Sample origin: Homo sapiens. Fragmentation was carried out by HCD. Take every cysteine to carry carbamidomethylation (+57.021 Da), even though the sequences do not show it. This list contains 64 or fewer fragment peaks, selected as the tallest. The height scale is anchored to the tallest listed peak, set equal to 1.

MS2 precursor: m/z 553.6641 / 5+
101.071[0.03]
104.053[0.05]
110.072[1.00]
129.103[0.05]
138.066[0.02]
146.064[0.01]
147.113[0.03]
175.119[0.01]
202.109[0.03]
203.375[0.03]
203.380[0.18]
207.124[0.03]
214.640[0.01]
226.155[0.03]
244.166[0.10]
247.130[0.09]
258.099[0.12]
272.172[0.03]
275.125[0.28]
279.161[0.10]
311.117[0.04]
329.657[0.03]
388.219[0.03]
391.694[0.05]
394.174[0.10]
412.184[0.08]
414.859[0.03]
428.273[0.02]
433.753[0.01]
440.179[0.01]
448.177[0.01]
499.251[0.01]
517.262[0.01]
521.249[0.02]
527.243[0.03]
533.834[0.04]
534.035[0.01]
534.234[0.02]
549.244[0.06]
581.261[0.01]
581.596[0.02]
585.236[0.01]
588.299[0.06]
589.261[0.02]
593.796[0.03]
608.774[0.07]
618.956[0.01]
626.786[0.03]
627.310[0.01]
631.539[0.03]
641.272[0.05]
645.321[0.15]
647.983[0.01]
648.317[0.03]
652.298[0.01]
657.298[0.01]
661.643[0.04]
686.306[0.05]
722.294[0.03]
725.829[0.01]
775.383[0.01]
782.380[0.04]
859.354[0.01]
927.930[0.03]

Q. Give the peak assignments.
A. 110.072 (Imm-H), 275.125 (b2), 645.321 (y7), 394.174 (b3-18), 244.166 (y2), 247.130 (a2), 412.184 (b3), 608.774 (b9^2), 549.244 (b4), 588.299 (y6), 391.694 (y8^2), 686.306 (b5), 129.103 (y1-18), 661.643 (b15^3), 782.380 (y8), 101.071 (Imm-Q), 388.219 (y4), 226.155 (y2-18), 927.930 (b14^2), 593.796 (y11^2), 147.113 (y1), 521.249 (a4), 581.596 (b13^3 13C), 138.066 (b2^2), 517.262 (y5), 581.261 (b13^3), 725.829 (b11^2), 647.983 (y17^3), 657.298 (b10^2), 618.956 (b14^3), 627.310 (y7-18), 499.251 (y5-18)

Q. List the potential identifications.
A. HHHHHHHQQPHQYLQHGAEGSPK
Match probability: 99%